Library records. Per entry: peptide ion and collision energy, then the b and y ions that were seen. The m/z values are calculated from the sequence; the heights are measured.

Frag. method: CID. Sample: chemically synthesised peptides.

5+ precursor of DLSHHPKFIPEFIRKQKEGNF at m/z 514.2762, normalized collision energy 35
633.851: 100 <y(10)^2>,
651.336: 91 <b(11)^2>,
590.268: 69 <b(5)>,
560.317: 66 <y(9)^2>,
425.725: 60 <y(7)^2>,
481.746: 49 <b(8)^2>,
408.212: 48 <b(7)^2>,
573.311: 46 <b(14)^3>,
538.288: 40 <b(9)^2>,
746.899: 36 <y(12)^2>,
229.118: 30 <b(2)>,
229.778: 30 <b(6)^3>,
391.545: 28 <b(10)^3>,
698.373: 27 <y(11)^2>,
616.009: 27 <b(15)^3>,
660.035: 26 <y(16)^3>,
166.086: 26 <y(1)>,
594.288: 25 <y(5)>,
724.870: 22 <b(12)^2>,
705.721: 22 <y(17)^3>,
344.164: 19 <b(6)^2>,
722.347: 16 <y(6)>,
227.108: 11 <b(4)^2>,
453.209: 10 <b(4)>,
465.917: 10 <y(11)^3>,
466.193: 10 <y(4)>,
535.963: 7 <y(13)^3>,
521.277: 6 <b(13)^3>,
687.321: 6 <b(6)>,
316.150: 5 <b(3)>,
803.441: 4 <y(13)^2>,
658.695: 4 <b(16)^3>,
1075.568: 4 <b(9)>,
373.880: 3 <y(9)^3>,
876.975: 3 <y(14)^2>,
763.415: 3 <b(19)^3>,
850.442: 3 <y(7)>,
815.416: 3 <b(7)>,
859.462: 3 <b(14)^2>,
744.408: 2 <b(18)^3>,
295.638: 2 <b(5)^2>,
941.023: 2 <y(15)^2>,
297.648: 2 <y(5)^2>,
197.428: 2 <b(5)^3>,
751.408: 2 <y(18)^3>,
361.677: 1 <y(6)^2>,
321.500: 1 <b(8)^3>,
801.429: 1 <b(20)^3>,
923.510: 1 <b(15)^2>,
781.412: 1 <b(13)^2>,
284.152: 1 <y(7)^3>,
272.477: 1 <b(7)^3>,
818.113: 1 <y(20)^3>,
434.559: 1 <b(11)^3>,
780.418: 1 <y(19)^3>,
962.484: 1 <b(8)>,
989.549: 1 <y(16)^2>,
1006.543: 1 <y(8)>,
987.539: 1 <b(16)^2>,
1051.587: 1 <b(17)^2>,
1144.619: 1 <b(19)^2>,
1119.627: 1 <y(9)>

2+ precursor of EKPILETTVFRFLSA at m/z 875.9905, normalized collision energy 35
831.467: 100 <b(14)^2>,
787.951: 91 <b(13)^2>,
1493.836: 88 <y(13)>,
740.409: 64 <y(6)>,
811.456: 62 <b(7)>,
811.469: 62 <y(14)^2>,
747.422: 52 <y(13)^2>,
1170.615: 51 <y(10)>,
1041.573: 49 <y(9)>,
710.408: 48 <b(6)>,
839.477: 44 <y(7)>,
940.525: 41 <y(8)>,
1283.699: 37 <y(11)>,
731.409: 32 <b(12)^2>,
593.341: 31 <y(5)>,
657.874: 21 <b(11)^2>,
1011.572: 20 <b(9)>,
1314.742: 18 <b(11)>,
581.366: 14 <b(5)>,
1158.641: 13 <b(10)>,
912.504: 11 <b(8)>,
468.282: 9 <b(4)>,
642.353: 8 <y(11)^2>,
437.239: 6 <y(4)>,
1461.810: 6 <b(12)>,
1396.783: 4 <y(12)>,
1574.894: 3 <b(13)>,
258.145: 3 <b(2)>,
355.198: 3 <b(3)>,
521.290: 2 <y(9)^2>,
290.171: 2 <y(3)>,
406.232: 1 <b(7)^2>,
420.242: 1 <y(7)^2>,
506.290: 1 <b(9)^2>

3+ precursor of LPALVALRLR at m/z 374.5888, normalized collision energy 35
504.837: 100 <y(9)^2>,
456.311: 39 <y(8)^2>,
420.793: 7 <y(7)^2>,
211.144: 5 <b(2)>,
364.250: 4 <y(6)^2>,
282.181: 1 <b(3)>,
314.716: 1 <y(5)^2>,
395.265: 1 <b(4)>,
175.119: 1 <y(1)>,
474.324: 1 <b(9)^2>,
417.782: 1 <b(8)^2>,
288.203: 1 <y(2)>,
494.334: 1 <b(5)>,
834.556: 1 <b(8)>,
279.198: 1 <y(4)^2>,
628.425: 1 <y(5)>,
565.371: 1 <b(6)>,
444.304: 1 <y(3)>,
222.656: 1 <y(3)^2>,
557.388: 1 <y(4)>,
727.494: 1 <y(6)>,
840.578: 1 <y(7)>,
678.455: 1 <b(7)>

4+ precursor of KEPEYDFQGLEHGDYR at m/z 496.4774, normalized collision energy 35
473.723: 100 <y(8)^2>,
537.752: 56 <y(9)^2>,
611.286: 43 <y(10)^2>,
519.232: 33 <b(8)^2>,
484.240: 30 <b(4)>,
510.231: 29 <y(4)>,
762.330: 28 <b(6)>,
407.860: 27 <y(10)^3>,
668.799: 25 <y(11)^2>,
668.806: 25 <b(11)^2>,
455.203: 24 <b(7)^2>,
381.669: 15 <b(6)^2>,
446.202: 15 <y(11)^3>,
358.837: 11 <y(9)^3>,
647.290: 9 <y(5)>,
647.304: 9 <b(5)>,
338.182: 9 <y(2)>,
575.922: 9 <y(14)^3>,
445.212: 8 <y(7)^2>,
227.108: 6 <y(3)^2>,
388.670: 5 <y(6)^2>,
909.399: 5 <b(7)>,
324.148: 5 <y(5)^2>,
324.155: 5 <b(5)^2>,
543.571: 4 <y(13)^3>,
549.242: 4 <b(14)^3>,
453.209: 3 <y(3)>,
258.145: 3 <b(2)>,
750.331: 3 <y(12)^2>,
604.285: 2 <b(10)^2>,
242.624: 2 <b(4)^2>,
603.597: 2 <b(15)^3>,
316.151: 1 <y(8)^3>,
737.336: 1 <b(12)^2>,
175.119: 1 <y(1)>,
355.198: 1 <b(3)>,
863.379: 1 <y(14)^2>,
491.893: 1 <b(12)^3>,
297.144: 1 <y(7)^3>,
259.449: 1 <y(6)^3>,
776.332: 1 <y(6)>,
823.360: 1 <b(14)^2>,
169.595: 1 <y(2)^2>,
178.102: 1 <b(3)^2>,
216.435: 1 <y(5)^3>,
500.557: 1 <y(12)^3>,
904.892: 1 <b(15)^2>,
946.438: 1 <y(8)>,
1094.479: 1 <b(9)>,
1037.457: 1 <b(8)>

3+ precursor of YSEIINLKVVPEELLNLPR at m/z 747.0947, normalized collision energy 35
540.806: 100 <y(9)^2>,
1080.605: 71 <y(9)>,
1159.672: 64 <b(10)>,
817.485: 38 <y(14)^2>,
499.299: 37 <y(4)>,
612.383: 31 <y(5)>,
580.340: 18 <b(10)^2>,
272.172: 18 <y(2)>,
1060.604: 17 <b(9)>,
725.467: 13 <y(6)>,
854.509: 12 <y(7)>,
590.340: 11 <y(10)^2>,
493.229: 9 <b(4)>,
385.256: 8 <y(3)>,
606.313: 7 <b(5)>,
833.440: 7 <b(7)>,
530.805: 7 <b(9)^2>,
757.909: 6 <b(13)^2>,
1038.607: 5 <y(18)^2>,
961.535: 5 <b(8)>,
983.552: 5 <y(8)>,
380.145: 5 <b(3)>,
760.464: 4 <y(13)^2>,
720.356: 4 <b(6)>,
693.387: 2 <b(12)^2>,
1033.083: 2 <b(18)^2>,
363.237: 2 <y(6)^2>,
1179.673: 2 <y(10)>,
251.103: 2 <b(2)>,
1514.810: 2 <b(13)>,
1278.742: 1 <y(11)>,
481.271: 1 <b(8)^2>,
628.866: 1 <b(11)^2>,
1385.767: 1 <b(12)>,
427.758: 1 <y(7)^2>,
492.280: 1 <y(8)^2>,
1860.132: 1 <y(16)>,
1406.837: 1 <y(12)>,
250.153: 1 <y(4)^2>,
1256.725: 1 <b(11)>,
1740.978: 1 <b(15)>

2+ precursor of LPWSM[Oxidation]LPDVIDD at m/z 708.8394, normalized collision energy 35
1168.607: 100 <b(10)>,
1055.523: 90 <b(9)>,
673.304: 76 <y(6)>,
744.375: 52 <b(6)>,
249.072: 30 <y(2)>,
631.291: 26 <b(5)>,
362.156: 21 <y(3)>,
576.251: 19 <y(5)>,
956.455: 14 <b(8)>,
786.388: 8 <y(7)>,
461.224: 7 <y(4)>,
841.428: 4 <b(7)>,
1020.455: 4 <y(9)>,
397.223: 2 <b(3)>,
933.423: 2 <y(8)>,
1283.634: 2 <b(11)>

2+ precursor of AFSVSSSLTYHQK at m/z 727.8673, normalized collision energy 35
1050.521: 100 <y(9)>,
618.815: 68 <y(11)^2>,
676.341: 46 <y(5)>,
963.489: 46 <y(8)>,
575.294: 43 <y(4)>,
575.299: 43 <y(10)^2>,
876.457: 40 <y(7)>,
1180.563: 32 <b(11)>,
789.425: 27 <y(6)>,
412.230: 18 <y(3)>,
1236.622: 18 <y(11)>,
525.764: 16 <y(9)^2>,
692.349: 14 <y(12)^2>,
1149.590: 12 <y(10)>,
1308.622: 8 <b(12)>,
306.145: 8 <b(3)>,
275.171: 7 <y(2)>,
492.245: 5 <b(5)>,
219.113: 3 <b(2)>,
579.277: 3 <b(6)>,
880.441: 3 <b(9)>,
482.248: 2 <y(8)^2>,
1043.504: 2 <b(10)>,
666.309: 2 <b(7)>,
405.213: 1 <b(4)>,
779.393: 1 <b(8)>,
654.815: 1 <b(12)^2>,
395.216: 1 <y(6)^2>,
438.732: 1 <y(7)^2>,
1383.690: 1 <y(12)>

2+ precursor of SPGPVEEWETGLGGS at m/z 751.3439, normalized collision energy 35
1282.595: 100 <b(12)>,
1011.442: 78 <b(9)>,
491.246: 41 <y(6)>,
1169.511: 39 <b(11)>,
882.399: 37 <b(8)>,
1112.490: 36 <b(10)>,
696.320: 31 <b(7)>,
620.289: 26 <y(7)>,
806.368: 16 <y(8)>,
567.277: 15 <b(6)>,
390.198: 14 <y(5)>,
1339.616: 11 <b(13)>,
935.411: 11 <y(9)>,
1064.453: 11 <y(10)>,
438.235: 8 <b(5)>,
333.177: 3 <y(4)>,
220.093: 2 <y(3)>,
1317.596: 1 <y(13)>,
1260.574: 1 <y(12)>,
1163.521: 1 <y(11)>,
242.114: 1 <b(3)>,
339.166: 1 <b(4)>

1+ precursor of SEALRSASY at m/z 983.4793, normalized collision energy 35
767.405: 100 <y(7)>,
802.405: 22 <b(8)>,
557.304: 19 <b(5)>,
644.336: 7 <b(6)>,
715.373: 6 <b(7)>,
288.119: 5 <b(3)>,
583.283: 4 <y(5)>,
696.367: 3 <y(6)>,
401.203: 3 <b(4)>,
896.447: 2 <y(8)>,
427.182: 1 <y(4)>,
340.150: 1 <y(3)>

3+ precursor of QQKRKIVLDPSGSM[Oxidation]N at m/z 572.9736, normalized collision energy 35
792.930: 100 <b(14)^2>,
555.343: 98 <b(9)^2>,
608.234: 53 <y(6)>,
719.412: 18 <b(13)^2>,
675.896: 11 <b(12)^2>,
280.096: 8 <y(2)>,
647.385: 7 <b(11)^2>,
497.830: 6 <b(8)^2>,
511.182: 6 <y(5)>,
723.261: 4 <y(7)>,
367.128: 3 <y(3)>,
424.150: 3 <y(4)>,
1109.679: 2 <b(9)>,
441.288: 1 <b(7)^2>,
730.898: 1 <y(13)^2>,
836.345: 1 <y(8)>,
669.415: 1 <b(5)>,
603.870: 1 <b(10)^2>,
935.414: 1 <y(9)>,
391.753: 1 <b(6)^2>,
994.652: 1 <b(8)>,
257.124: 1 <b(2)>,
782.500: 1 <b(6)>,
881.568: 1 <b(7)>,
588.800: 1 <y(11)^2>,
335.211: 1 <b(5)^2>,
1048.498: 1 <y(10)>,
1350.785: 1 <b(12)>,
385.219: 1 <b(3)>,
271.164: 1 <b(4)^2>,
1176.593: 1 <y(11)>,
1437.817: 1 <b(13)>,
193.113: 1 <b(3)^2>

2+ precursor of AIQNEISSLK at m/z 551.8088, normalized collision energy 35
459.748: 100 <y(8)^2>,
918.489: 52 <y(8)>,
790.430: 40 <y(7)>,
434.261: 29 <y(4)>,
347.229: 15 <y(3)>,
669.357: 11 <b(6)>,
313.187: 9 <b(3)>,
185.128: 9 <b(2)>,
547.345: 7 <y(5)>,
676.388: 6 <y(6)>,
516.290: 6 <y(9)^2>,
756.389: 6 <b(7)>,
956.505: 5 <b(9)>,
260.197: 3 <y(2)>,
427.230: 3 <b(4)>,
556.273: 2 <b(5)>,
843.421: 1 <b(8)>,
1031.573: 1 <y(9)>,
274.176: 1 <y(5)^2>

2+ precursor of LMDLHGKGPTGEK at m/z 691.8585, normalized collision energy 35
773.415: 100 <y(8)>,
910.474: 66 <y(9)>,
610.302: 57 <b(5)>,
569.796: 55 <y(11)^2>,
588.299: 55 <y(6)>,
512.283: 49 <y(10)^2>,
360.159: 31 <b(3)>,
795.418: 27 <b(7)>,
455.741: 26 <y(9)^2>,
635.316: 24 <y(12)^2>,
1138.585: 15 <y(11)>,
716.394: 15 <y(7)>,
667.323: 14 <b(6)>,
531.277: 10 <y(5)>,
1023.558: 9 <y(10)>,
1236.604: 9 <b(12)>,
1050.540: 7 <b(10)>,
852.440: 7 <b(8)>,
333.177: 6 <y(3)>,
1107.562: 4 <b(11)>,
245.132: 4 <b(2)>,
554.284: 4 <b(11)^2>,
473.243: 4 <b(4)>,
434.225: 3 <y(4)>,
949.492: 2 <b(9)>,
398.213: 2 <b(7)^2>,
276.155: 2 <y(2)>,
475.250: 1 <b(9)^2>,
426.723: 1 <b(8)^2>,
334.165: 1 <b(6)^2>,
387.211: 1 <y(8)^2>,
294.653: 1 <y(6)^2>,
1269.626: 1 <y(12)>